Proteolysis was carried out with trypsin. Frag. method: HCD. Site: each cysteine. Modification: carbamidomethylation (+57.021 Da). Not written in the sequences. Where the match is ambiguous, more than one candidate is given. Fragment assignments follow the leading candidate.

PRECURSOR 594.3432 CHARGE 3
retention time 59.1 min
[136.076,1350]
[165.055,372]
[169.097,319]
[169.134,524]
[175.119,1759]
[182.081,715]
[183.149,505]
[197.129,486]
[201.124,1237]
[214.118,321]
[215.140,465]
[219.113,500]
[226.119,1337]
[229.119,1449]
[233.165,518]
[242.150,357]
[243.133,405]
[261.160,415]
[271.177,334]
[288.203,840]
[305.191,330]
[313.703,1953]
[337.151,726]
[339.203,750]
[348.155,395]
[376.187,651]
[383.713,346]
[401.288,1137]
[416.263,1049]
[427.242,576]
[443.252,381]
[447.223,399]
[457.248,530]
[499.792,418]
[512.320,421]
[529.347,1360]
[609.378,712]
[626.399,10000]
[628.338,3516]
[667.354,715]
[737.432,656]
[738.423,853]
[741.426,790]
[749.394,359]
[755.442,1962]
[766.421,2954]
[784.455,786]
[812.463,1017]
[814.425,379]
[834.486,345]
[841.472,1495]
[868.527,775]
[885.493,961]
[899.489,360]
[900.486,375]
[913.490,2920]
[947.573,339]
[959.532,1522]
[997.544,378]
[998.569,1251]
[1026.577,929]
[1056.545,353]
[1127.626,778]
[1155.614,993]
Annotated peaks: y1 at 175.119 | y2 at 288.203 | y3 at 401.288 | y4 at 529.347 | y5 at 626.399 | y5^2 at 313.703 | y6 at 755.442 | y7 at 868.527 | y13^2 at 784.455 | y14^2 at 841.472 | b2 at 214.118 | b4 at 427.242 | b7 at 766.421 | b7^2 at 383.713 | b8 at 913.490 | b8^2 at 457.248 | b9 at 1026.577 | b10 at 1155.614 | y2-NH3 at 271.177 | y4-NH3 at 512.320 | y5-NH3 at 609.378 | y5-NH3^2 at 305.191 | y6-H2O at 737.432 | y8-NH3 at 998.569 | y8-NH3^2 at 499.792 | b7-NH3 at 749.394 | a7 at 738.423 | a8 at 885.493 | a10 at 1127.626 | LE-CO internal at 215.140 | PQ internal at 226.119 | FL-CO internal at 233.165 | QI internal at 242.150 | LE internal at 243.133 | FL internal at 261.160 | PQI internal at 339.203
Best candidate: VNGRPLEFLEPQILR
Posterior probability: 99%
Modifications: none
Formula: C81H133N23O22
Calculated monoisotopic mass: 1779.9996 Da
Backbone bonds with an ion: 11 of 14
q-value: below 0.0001
Measured neutral mass: 1780.008 Da
Order not fixed by the main ion series: G3-R4, P5-E7